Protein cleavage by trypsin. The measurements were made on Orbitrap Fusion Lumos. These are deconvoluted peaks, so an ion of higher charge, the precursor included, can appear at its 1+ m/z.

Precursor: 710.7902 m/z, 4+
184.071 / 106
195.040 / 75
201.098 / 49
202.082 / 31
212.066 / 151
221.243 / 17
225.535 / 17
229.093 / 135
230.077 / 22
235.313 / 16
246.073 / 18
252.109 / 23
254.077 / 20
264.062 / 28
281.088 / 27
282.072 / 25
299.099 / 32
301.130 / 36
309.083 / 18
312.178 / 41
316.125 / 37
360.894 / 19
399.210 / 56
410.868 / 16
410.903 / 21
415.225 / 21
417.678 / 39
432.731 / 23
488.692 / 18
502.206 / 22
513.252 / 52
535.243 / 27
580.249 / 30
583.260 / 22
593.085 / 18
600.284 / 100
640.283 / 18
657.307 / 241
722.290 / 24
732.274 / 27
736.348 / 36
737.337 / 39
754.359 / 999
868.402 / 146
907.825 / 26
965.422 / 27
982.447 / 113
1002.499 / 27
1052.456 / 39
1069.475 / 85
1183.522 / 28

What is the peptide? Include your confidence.
NNSGYYHNSYDNNNNSNNPGSNSHR (high)

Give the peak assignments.
y2 +HR 312.178
y3 +S 399.210
y4 +N 513.252
y5 +S 600.284
y6 +G 657.307
y7 +P 754.359
y8 +N 868.402
y9 +N 982.447
y10 +S 1069.475
y10^2 535.243
y11 +N 1183.522
b2 +NN 229.093
b3 +S 316.125
y5-NH3 583.260
y6-NH3 640.283
y7-H2O 736.348
y7-NH3 737.337
y9-NH3 965.422
y10-NH3 1052.456
b2-NH3 212.066
b3-NH3 299.099
a2 201.098
NS-H2O internal 184.071
NS internal 202.082
DN internal 230.077
HN internal 252.109
YH internal 301.130
YHNS internal 502.206
PGSNSH internal 580.249